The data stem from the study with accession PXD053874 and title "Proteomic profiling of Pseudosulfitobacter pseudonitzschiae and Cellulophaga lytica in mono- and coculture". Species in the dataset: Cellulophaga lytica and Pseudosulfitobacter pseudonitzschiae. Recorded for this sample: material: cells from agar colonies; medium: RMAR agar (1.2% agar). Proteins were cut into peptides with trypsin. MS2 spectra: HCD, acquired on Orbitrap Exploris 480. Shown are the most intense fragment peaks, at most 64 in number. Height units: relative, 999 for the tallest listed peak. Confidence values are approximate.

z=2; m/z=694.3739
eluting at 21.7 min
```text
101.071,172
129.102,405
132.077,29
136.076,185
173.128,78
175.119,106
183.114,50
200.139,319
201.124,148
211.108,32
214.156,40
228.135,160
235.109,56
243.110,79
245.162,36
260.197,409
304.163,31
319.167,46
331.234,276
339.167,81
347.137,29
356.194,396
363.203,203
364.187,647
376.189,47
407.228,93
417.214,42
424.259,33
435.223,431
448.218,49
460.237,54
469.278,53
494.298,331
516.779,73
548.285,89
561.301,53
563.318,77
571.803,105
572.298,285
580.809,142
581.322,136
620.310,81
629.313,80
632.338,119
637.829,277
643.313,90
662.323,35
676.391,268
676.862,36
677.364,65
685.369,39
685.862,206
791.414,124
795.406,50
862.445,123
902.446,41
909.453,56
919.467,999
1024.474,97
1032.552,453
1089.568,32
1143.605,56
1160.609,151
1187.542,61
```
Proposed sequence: LNQLGADKLMER - 99%
Mods: none | Calculated monoisotopic mass: 1386.7289 Da | Precursor error: +3.1 ppm | Protein match: Tetratricopeptide TPR_1 repeat-containing protein (Celly_2286, F0RGB5) | Residues: 68-79 | Organism: Cellulophaga lytica | Neutral mass: 1386.733 Da | Order not shown by the fragments: D7-K8, L9-M10
Ion assignments: 175.119: y1+, 304.163: y2+, 548.285: y4+, 791.414: y6+, 862.445: y7+, 919.467: y8+, 460.237: y8++, 1032.552: y9+, 516.779: y9++, 1160.609: y10+, 580.809: y10++, 637.829: y11++, 228.135: b2+, 356.194: b3+, 469.278: b4+, 902.446: y8-NH3+, 571.803: y10-H2O++, 572.298: y10-NH3++, 629.313: y11-NH3++, 211.108: b2-NH3+, 339.167: b3-NH3+, 200.139: a2+, 685.369: precursor-H2O++, 685.862: precursor-NH3++, 243.110: NQ internal, 101.071: imm. Q